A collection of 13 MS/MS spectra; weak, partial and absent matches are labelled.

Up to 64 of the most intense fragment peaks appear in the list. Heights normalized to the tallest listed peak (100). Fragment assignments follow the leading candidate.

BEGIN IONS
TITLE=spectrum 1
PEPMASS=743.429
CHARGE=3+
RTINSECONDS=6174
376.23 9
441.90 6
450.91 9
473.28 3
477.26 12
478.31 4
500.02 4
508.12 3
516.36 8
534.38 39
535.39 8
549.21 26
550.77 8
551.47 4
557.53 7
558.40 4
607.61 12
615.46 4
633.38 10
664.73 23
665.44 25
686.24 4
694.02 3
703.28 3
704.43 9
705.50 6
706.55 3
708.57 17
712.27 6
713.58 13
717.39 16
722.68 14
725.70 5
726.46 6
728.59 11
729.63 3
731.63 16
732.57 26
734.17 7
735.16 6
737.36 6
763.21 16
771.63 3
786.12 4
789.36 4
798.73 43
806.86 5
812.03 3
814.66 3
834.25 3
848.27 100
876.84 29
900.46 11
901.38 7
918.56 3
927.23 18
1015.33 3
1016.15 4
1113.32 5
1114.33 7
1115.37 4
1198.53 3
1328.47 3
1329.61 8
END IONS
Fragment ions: {"y1": 376.23, "y7^2+": 450.91, "y2": 477.26, "y2 M+1": 478.31, "y3-18": 516.36, "y3": 534.38, "y3 M+1": 535.39, "b7^2+": 550.77, "b8^2+": 607.61, "y4-18": 615.46, "y4": 633.38, "b9^2+": 664.73, "y5": 704.43, "b10^2+": 713.58, "b11^2+": 763.21, "b12^2+": 798.73, "b13^2+": 848.27, "b14^2+": 876.84, "y7": 900.46, "y7 M+1": 901.38, "b15^2+": 927.23}
Possible sequences: {"[TMT6plex]-HYEISLQLDPVAVGTK[TMT6plex]": "high, 99%"}
Chemical formula: C96[13C]8H168N22[15N]2O29
Protein: Protein O-mannosyl-transferase TMTC4 (Tmtc4, Q8BG19)
Order not fixed by the main ion series: H1-Q7

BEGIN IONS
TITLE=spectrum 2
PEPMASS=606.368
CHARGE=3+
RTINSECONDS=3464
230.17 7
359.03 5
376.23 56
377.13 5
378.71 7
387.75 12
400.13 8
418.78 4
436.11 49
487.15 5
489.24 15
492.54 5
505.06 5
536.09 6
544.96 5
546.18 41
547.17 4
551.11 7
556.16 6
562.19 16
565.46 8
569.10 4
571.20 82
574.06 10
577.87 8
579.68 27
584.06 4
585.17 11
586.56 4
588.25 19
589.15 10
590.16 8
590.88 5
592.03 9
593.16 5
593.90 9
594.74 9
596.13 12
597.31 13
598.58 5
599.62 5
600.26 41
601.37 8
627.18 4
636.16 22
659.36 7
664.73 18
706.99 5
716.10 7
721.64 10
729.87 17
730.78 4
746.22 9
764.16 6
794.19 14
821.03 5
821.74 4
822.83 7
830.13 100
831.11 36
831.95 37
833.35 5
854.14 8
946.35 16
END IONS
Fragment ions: {"b1": 359.03, "y1": 376.23, "y1 M+1": 377.13, "b5^2+": 436.11, "b2": 487.15, "y2": 489.24, "y3": 546.18, "y3 M+1": 547.17, "b8^2+": 579.68, "b3": 600.26, "b3 M+1": 601.37, "b9^2+": 636.16, "y4": 659.36, "b10^2+": 664.73, "y11^2+": 729.87, "y5": 746.22, "y6": 833.35, "y7": 946.35}
Possible sequences: {"[TMT6plex]-EQLRDISSIGLK[TMT6plex]": "high, 99%"}
Chemical formula: C74[13C]8H143N19[15N]2O24
Protein: Cullin-associated NEDD8-dissociated protein 1 (Cand1, Q6ZQ38)
Order not fixed by the main ion series: R4-D5

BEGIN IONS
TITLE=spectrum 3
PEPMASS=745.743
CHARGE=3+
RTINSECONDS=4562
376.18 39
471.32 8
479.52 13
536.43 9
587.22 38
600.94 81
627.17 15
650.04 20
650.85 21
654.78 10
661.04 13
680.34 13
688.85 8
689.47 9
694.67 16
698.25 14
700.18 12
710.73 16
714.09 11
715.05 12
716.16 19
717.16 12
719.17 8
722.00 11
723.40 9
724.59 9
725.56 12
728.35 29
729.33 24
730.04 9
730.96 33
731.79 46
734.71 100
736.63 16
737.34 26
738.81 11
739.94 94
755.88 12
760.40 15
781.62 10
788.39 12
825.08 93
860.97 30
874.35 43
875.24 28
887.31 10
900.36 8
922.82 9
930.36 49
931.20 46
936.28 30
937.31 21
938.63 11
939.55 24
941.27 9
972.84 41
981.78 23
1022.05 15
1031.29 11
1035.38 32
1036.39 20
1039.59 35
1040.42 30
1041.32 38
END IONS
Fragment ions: {"b7^2+": 536.43, "y5": 587.22, "b8^2+": 600.94, "b4-17 or y6-18": 698.25, "y6": 716.16, "p-18^3+": 739.94, "b11^2+": 760.40, "b12^2+": 825.08, "b13^2+": 874.35, "y8": 936.28, "y8 M+1": 937.31, "y9": 1035.38, "y9 M+1": 1036.39}
Possible sequences: {"[TMT6plex]-ESLRENLEVGYEVLTVR": "high, 99%"}
Chemical formula: C95[13C]4H164N25[15N]O32
Protein: Cadherin EGF LAG seven-pass G-type receptor 2 (Celsr2, Q9R0M0)
Order not fixed by the main ion series: E1-L7, G10-Y11, L14-R17

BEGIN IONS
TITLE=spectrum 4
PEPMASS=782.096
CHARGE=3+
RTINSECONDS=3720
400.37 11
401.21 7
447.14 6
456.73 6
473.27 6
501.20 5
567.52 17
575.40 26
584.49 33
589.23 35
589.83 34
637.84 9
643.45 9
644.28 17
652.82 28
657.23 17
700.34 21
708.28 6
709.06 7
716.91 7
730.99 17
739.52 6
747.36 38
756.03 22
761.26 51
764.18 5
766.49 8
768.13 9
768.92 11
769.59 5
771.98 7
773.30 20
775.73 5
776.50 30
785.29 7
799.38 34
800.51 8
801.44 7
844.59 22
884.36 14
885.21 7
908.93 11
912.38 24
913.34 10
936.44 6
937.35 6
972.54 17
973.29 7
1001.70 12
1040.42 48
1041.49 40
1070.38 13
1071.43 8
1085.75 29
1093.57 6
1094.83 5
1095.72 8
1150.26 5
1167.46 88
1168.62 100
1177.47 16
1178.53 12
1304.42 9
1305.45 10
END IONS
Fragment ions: {"b6^2+": 400.37, "a3": 473.27, "b3": 501.20, "y10-18^2+": 575.40, "y10^2+": 584.49, "b9^2+": 589.23, "b10^2+": 637.84, "y11^2+": 652.82, "y6": 657.23, "b5": 700.34, "y12^2+": 716.91, "b11^2+": 730.99, "y13^2+": 773.30, "y7": 785.29, "b6": 799.38, "b6 M+1": 800.51, "b13^2+": 844.59, "y8": 884.36, "y8 M+1": 885.21, "b7": 912.38, "b7 M+1": 913.34, "b16^2+": 972.54, "y18^2+": 1001.70, "b8": 1040.42, "b8 M+1": 1041.49, "y9": 1070.38, "y9 M+1": 1071.43, "b18^2+": 1085.75, "y10": 1167.46, "b9": 1177.47, "b9 M+1": 1178.53, "y11": 1304.42}
Possible sequences: {"[TMT6plex]-LSAAQVLQHPWVQGQAPER": "high, 99%"}
Chemical formula: C102[13C]4H167N30[15N]O29
Protein: MAP kinase-interacting serine/threonine-protein kinase 1 (Mknk1, O08605)
Order not fixed by the main ion series: S2-A3, A4-Q5, G14-A16, P17-E18

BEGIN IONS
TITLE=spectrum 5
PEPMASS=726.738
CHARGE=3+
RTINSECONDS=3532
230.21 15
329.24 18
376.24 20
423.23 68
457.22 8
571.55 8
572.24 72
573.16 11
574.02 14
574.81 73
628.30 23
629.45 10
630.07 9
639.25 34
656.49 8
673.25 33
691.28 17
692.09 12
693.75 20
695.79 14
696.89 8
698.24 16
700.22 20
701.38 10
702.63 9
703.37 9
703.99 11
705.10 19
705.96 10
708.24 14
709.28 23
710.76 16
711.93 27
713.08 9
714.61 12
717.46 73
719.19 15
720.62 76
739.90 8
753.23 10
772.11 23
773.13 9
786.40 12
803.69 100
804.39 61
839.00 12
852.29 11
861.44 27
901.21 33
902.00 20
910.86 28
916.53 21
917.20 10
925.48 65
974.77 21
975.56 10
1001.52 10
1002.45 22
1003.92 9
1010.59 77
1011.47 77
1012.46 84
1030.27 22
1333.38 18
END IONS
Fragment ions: {"b1": 329.24, "y1": 376.24, "y5^2+": 423.23, "b2": 457.22, "b3": 572.24, "b3 M+1": 573.16, "y8^2+ or y13^3+": 574.81, "y3-17": 628.30, "y3-17 M+1": 629.45, "y9^2+": 639.25, "b4": 673.25, "y10^2+": 703.99, "b11^2+": 710.76, "p-18^3+": 720.62, "y11^2+": 753.23, "b5": 772.11, "b5 M+1": 773.13, "y12^2+": 803.69, "y13^2+": 861.44, "b6": 901.21, "y14^2+": 925.48, "b7": 1030.27, "b10": 1333.38}
Possible sequences: {"[TMT6plex]-VQDTVEESSESILRK[TMT6plex]": "high, 99%"}
Chemical formula: C87[13C]8H162N22[15N]2O33
Protein: Tyrosine-protein phosphatase non-receptor type 2 (Ptpn2, Q06180)
Order not fixed by the main ion series: S8-E10, I12-R14

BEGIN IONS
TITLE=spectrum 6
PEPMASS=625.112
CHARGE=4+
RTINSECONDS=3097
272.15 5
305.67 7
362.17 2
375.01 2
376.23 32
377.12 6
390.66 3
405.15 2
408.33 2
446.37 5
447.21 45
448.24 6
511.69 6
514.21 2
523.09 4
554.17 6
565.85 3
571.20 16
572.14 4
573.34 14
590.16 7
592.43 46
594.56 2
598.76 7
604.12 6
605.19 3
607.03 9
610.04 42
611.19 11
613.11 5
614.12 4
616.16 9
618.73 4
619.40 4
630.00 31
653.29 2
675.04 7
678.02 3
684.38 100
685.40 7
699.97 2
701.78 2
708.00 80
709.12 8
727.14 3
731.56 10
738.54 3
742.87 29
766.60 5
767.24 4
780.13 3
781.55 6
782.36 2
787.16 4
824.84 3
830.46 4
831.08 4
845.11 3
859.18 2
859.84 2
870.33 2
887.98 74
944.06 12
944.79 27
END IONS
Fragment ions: {"y1": 376.23, "y1 M+1": 377.12, "y2": 447.21, "y2 M+1": 448.24, "y3-18": 592.43, "y3 or b9-17^2+": 610.04, "b4": 684.38, "b4 M+1": 685.40, "b11^2+": 731.56, "b13^2+": 831.08, "b15^2+": 887.98, "b16^2+": 944.79}
Possible sequences: {"[TMT6plex]-VVQQGTHQQLLAQGGLYAK[TMT6plex]": "high, 99%"}
Chemical formula: C106[13C]8H187N29[15N]2O31
Protein: ABC-type oligopeptide transporter ABCB9 (Abcb9, Q9JJ59)
Order not fixed by the main ion series: V1-Q4, G5-L11, A12-Q13

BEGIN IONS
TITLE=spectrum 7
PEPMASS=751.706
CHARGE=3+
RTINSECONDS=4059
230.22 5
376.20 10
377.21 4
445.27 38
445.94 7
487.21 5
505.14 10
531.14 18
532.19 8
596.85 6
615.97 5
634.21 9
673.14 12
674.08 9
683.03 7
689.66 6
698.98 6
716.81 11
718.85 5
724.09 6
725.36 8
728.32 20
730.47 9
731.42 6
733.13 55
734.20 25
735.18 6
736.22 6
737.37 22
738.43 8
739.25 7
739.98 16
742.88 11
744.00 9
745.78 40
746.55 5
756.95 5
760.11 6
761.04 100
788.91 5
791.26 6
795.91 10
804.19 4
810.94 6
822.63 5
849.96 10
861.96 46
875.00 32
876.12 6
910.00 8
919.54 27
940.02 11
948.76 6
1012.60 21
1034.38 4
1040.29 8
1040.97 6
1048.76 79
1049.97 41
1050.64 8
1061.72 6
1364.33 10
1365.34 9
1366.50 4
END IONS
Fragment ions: {"y1": 376.20, "y5^2+": 445.27, "y2-18": 487.21, "y2": 505.14, "b2 or b7^2+": 531.14, "y8^2+": 596.85, "y3": 634.21, "y9^2+": 689.66, "y10-17^2+ or y10-18^2+": 716.81, "y10^2+": 725.36, "y4 or b4": 733.13, "p-18^3+": 745.78, "y11^2+ or b11^2+": 761.04, "b5": 804.19, "y13^2+": 861.96, "b13^2+": 875.00, "y14^2+": 919.54, "b10": 1364.33, "b10 M+1": 1365.34}
Possible sequences: {"[TMT6plex]-WDSDAAWGMDRVEEK[TMT6plex]": "high, 99%"}
Chemical formula: C93[13C]8H151N23[15N]2O31S
Protein: ADP-ribosylation factor GTPase-activating protein 2 (Arfgap2, Q99K28)
Order not fixed by the main ion series: S3-A5, G8-D10, R11-V12

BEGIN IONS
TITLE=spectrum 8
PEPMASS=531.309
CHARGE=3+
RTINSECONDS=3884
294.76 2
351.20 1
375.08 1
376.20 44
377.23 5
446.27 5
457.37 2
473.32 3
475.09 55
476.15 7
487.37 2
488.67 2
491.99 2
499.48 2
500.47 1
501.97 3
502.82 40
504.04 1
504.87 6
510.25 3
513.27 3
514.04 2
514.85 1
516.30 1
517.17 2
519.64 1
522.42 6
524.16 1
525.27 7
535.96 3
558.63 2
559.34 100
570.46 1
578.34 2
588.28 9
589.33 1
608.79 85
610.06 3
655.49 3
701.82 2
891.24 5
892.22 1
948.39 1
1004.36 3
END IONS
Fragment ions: {"y1": 376.20, "y1 M+1": 377.23, "b6^2+": 446.27, "y2": 475.09, "y2 M+1": 476.15, "b7^2+": 502.82, "p-18^3+": 525.27, "b8^2+": 559.34, "y3": 588.28, "y3 M+1": 589.33, "b9^2+": 608.79, "b6": 891.24, "b6 M+1": 892.22, "b7": 1004.36}
Possible sequences: {"[TMT6plex]-SMQDAELLVK[TMT6plex]": "fairly high, 90%"}
Chemical formula: C64[13C]8H124N14[15N]2O21S
Protein: Microtubule-actin cross-linking factor 1, isoforms 1/2/3/4 (Macf1, Q9QXZ0)
Order not fixed by the main ion series: S1-E6

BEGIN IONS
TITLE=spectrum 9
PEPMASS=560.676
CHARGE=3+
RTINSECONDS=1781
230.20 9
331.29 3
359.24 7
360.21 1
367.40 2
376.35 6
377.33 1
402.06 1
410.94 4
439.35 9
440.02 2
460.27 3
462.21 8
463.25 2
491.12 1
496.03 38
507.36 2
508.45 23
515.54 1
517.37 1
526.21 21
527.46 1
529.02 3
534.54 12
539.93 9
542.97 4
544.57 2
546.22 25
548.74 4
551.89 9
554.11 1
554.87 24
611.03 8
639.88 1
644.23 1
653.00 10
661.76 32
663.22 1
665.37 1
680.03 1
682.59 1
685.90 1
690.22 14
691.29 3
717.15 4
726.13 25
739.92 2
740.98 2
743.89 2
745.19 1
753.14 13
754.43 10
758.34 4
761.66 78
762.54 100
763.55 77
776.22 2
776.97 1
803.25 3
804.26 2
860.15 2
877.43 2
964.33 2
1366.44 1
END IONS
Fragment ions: {"b1": 359.24, "b1 M+1": 360.21, "y1": 376.35, "y1 M+1": 377.33, "y3^2+": 410.94, "y4^2+": 439.35, "b2": 460.27, "y5^2+": 496.03, "p-18^3+": 554.87, "y7^2+": 611.03, "b8^2+": 653.00, "y8^2+": 661.76, "b4": 690.22, "b4 M+1": 691.29, "b5": 803.25, "y4": 877.43}
Possible sequences: {"[TMT6plex]-ETTELGSK[TMT6plex]K[TMT6plex]": "high, 99%"}
Chemical formula: C65[13C]12H133N14[15N]3O23
Order not fixed by the main ion series: T3-E4, S7-K8

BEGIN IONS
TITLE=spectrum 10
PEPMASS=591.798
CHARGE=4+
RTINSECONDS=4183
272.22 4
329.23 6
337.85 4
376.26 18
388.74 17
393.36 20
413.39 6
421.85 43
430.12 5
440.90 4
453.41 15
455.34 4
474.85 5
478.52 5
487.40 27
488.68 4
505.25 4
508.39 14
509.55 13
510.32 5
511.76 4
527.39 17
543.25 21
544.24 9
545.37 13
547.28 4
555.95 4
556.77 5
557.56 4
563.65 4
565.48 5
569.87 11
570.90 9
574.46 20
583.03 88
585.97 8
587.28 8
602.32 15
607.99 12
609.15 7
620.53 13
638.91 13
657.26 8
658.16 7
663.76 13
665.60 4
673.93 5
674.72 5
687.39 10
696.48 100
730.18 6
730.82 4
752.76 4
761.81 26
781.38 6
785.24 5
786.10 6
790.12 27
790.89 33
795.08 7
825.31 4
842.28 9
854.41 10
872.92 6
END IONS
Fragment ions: {"y1": 376.26, "y4^2+": 388.74, "b6^2+": 421.85, "b2": 430.12, "y5^2+": 453.41, "y2": 505.25, "y10^3+": 508.39, "y11^3+": 527.39, "b3": 543.25, "b3 M+1": 544.24, "y7^2+": 574.46, "y3": 620.53, "y8^2+": 638.91, "b4": 657.26, "y9^2+": 696.48, "y10^2+": 761.81, "b6": 842.28, "y12^2+": 854.41, "b13^2+": 872.92}
Possible sequences: {"[TMT6plex]-EAINQGMDEELERDEK[TMT6plex]": "high, 99%"}
Chemical formula: C92[13C]8H164N24[15N]2O37S
Protein: Pyruvate dehydrogenase E1 component subunit beta, mitochondrial (Pdhb, Q9D051)
Order not fixed by the main ion series: E1-A2, E10-L11

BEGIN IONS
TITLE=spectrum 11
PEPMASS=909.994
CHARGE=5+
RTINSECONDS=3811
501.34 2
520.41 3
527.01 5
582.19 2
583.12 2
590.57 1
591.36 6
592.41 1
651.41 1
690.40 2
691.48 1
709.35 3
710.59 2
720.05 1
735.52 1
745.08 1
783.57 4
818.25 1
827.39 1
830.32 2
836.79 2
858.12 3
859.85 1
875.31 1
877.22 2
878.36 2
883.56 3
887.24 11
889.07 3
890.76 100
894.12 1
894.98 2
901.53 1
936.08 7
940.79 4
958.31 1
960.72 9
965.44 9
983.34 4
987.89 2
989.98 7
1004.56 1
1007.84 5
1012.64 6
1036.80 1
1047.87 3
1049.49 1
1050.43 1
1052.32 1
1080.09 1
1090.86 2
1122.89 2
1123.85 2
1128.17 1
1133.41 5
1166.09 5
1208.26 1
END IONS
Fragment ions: {"b3": 501.34, "y3": 520.41, "y4": 591.36, "y4 M+1": 592.41, "y5": 690.40, "y5 M+1": 691.48, "b5": 709.35, "y14^2+": 858.12, "p-98^5+": 890.76, "b15-18^2+": 965.44}
Possible sequences: {"[TMT6plex]-AAEAHPQDDHVEEEC[Carbamidomethyl]FHDC[Carbamidomethyl]S[Phospho]ASFEEEQPGAHVAGSK[TMT6plex]": "low, 60%", "[TMT6plex]-AAEAHPQDDHVEEEC[Carbamidomethyl]FHDC[Carbamidomethyl]SAS[Phospho]FEEEQPGAHVAGSK[TMT6plex]": "very low, 35%"}
The peaks do not settle the modification site.
Protein: Tetratricopeptide repeat protein 1 (Ttc1, Q91Z38)

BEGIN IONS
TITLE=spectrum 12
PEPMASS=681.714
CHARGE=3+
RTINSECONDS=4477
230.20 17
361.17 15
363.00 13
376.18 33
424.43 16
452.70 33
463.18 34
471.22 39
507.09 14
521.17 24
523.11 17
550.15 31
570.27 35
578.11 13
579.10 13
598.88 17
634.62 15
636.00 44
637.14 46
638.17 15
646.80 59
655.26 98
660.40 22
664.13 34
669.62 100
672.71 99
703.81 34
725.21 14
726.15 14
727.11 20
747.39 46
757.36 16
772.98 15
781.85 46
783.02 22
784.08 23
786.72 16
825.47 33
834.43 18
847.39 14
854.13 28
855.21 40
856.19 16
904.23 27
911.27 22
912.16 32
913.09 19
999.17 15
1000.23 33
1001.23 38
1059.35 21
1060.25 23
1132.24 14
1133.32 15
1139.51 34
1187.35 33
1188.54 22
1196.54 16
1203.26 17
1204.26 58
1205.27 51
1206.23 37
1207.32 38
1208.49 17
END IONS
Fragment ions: {"y1": 376.18, "y6^2+": 424.43, "y7^2+": 452.70, "y2": 463.18, "b3": 471.22, "b8^2+": 521.17, "y3": 550.15, "b9^2+": 570.27, "b10^2+": 598.88, "y4": 637.14, "y4 M+1": 638.17, "b12^2+": 703.81, "b13^2+": 747.39, "b14-18^2+": 781.85, "y13^2+": 786.72, "b15-18^2+": 825.47, "b15^2+ or y14-18^2+": 834.43, "y6": 847.39, "b9": 1139.51, "b10": 1196.54}
Possible sequences: {"[TMT6plex]-GAIPWGNDVGPLSSSK[TMT6plex]": "fairly high, 90%"}
Chemical formula: C86[13C]8H149N21[15N]2O27
Protein: Arf-GAP with SH3 domain, ANK repeat and PH domain-containing protein 1 (Asap1, Q9QWY8)
Order not fixed by the main ion series: G1-I3, P4-D8, P11-L12

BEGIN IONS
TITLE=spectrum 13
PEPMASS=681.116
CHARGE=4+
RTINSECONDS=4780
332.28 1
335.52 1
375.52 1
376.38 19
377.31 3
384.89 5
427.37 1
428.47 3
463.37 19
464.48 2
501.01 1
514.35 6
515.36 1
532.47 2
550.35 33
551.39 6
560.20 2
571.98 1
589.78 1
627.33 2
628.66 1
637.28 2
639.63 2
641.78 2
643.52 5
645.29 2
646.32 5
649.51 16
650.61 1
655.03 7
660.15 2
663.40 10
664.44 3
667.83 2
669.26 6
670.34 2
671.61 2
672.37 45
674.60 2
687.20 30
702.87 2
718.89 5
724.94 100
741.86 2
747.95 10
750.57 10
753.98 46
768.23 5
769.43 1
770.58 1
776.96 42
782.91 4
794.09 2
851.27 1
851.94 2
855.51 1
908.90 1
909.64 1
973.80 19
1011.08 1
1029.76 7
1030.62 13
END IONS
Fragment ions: {"y1": 376.38, "y1 M+1": 377.31, "y2": 463.37, "y2 M+1": 464.48, "y3-18": 532.47, "y3": 550.35, "y3 M+1": 551.39, "y4": 663.40, "y4 M+1": 664.44, "b5": 669.26, "b5 M+1": 670.34, "b11^2+": 750.57, "b12^2+": 794.09, "b15^2+": 973.80}
Possible sequences: {"[TMT6plex]-APEAAVSDDGK[TMT6plex]SDDELLSSK[TMT6plex]": "high, 99%"}
Chemical formula: C107[13C]12H196N25[15N]3O43
Protein: Neuron navigator 1 (Nav1, Q8CH77)
Order not fixed by the main ion series: A1-A5, V6-K11, D13-E15

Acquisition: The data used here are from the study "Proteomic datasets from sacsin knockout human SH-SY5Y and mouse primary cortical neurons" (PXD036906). The sample was sourced from Mus musculus. Digested with trypsin. Dissociation method: CID. Fragment tolerance: 0.5 m/z.